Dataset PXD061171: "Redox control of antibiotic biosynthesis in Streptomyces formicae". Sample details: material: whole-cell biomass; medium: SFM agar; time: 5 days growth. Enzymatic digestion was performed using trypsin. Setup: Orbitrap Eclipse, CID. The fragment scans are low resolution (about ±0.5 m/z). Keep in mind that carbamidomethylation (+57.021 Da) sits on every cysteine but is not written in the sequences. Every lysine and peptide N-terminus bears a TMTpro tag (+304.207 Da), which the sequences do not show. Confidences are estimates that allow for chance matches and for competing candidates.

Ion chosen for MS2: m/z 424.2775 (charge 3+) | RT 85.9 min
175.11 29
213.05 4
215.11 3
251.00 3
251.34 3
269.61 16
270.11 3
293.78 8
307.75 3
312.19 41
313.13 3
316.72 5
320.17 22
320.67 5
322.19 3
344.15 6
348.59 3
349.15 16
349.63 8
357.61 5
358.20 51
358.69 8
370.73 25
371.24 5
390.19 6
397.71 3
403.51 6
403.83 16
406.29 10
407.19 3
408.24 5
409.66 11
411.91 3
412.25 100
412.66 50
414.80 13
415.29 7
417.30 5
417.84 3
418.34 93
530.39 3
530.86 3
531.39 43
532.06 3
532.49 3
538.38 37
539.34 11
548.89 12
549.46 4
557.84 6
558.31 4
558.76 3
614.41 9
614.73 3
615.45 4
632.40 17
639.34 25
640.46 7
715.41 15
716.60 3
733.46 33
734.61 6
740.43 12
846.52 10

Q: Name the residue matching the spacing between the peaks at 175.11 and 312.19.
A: The gap equals 137.08 and corresponds to histidine (H), which has a residue mass of 137.06.

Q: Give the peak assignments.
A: 175.11 y1, 312.19 y2, 538.38 y4, 269.61 y4^2+, 639.34 y5, 320.17 y5^2+, 740.43 y6, 370.73 y6^2+, 531.39 b2, 632.40 b3, 733.46 b4, 846.52 b5, 548.89 b7^2+, 408.24 y3-17, 614.41 b3-18, 358.20 b4-18^2+, 414.80 b5-18^2+, 539.34 y4 M+1, 640.46 y5 M+1, 734.61 b4 M+1

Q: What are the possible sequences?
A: ILTTLLHR - near certain

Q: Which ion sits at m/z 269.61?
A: m/z: 269.61 | Ion: y4^2+ | Description: the last 4 residues (LLHR), charge 2+

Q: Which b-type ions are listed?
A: b2, b3, b4, b5 and b7.

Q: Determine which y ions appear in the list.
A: y1, y2, y4, y5 and y6.

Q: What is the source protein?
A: acetyl-CoA C-acyltransferase (KY5_7306, A0A291QLH1), residues 360 to 367.